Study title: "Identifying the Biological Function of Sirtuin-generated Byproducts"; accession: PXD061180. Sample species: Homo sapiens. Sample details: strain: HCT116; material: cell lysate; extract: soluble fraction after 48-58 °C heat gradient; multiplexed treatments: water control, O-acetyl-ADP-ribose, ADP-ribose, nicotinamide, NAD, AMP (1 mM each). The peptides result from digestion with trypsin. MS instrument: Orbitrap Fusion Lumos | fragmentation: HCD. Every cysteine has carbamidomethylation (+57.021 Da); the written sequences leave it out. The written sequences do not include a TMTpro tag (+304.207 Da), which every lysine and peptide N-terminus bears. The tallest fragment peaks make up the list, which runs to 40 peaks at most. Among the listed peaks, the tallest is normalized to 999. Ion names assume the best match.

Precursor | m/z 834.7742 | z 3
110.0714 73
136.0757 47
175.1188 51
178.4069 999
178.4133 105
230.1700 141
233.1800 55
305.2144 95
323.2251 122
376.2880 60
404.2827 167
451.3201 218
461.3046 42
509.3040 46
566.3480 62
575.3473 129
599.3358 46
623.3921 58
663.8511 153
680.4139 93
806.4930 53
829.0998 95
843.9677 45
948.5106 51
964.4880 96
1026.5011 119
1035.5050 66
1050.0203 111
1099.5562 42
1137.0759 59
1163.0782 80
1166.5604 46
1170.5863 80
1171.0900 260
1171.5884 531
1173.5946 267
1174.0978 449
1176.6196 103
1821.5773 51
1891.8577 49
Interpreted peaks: nothing assigned
Peptide: no confident match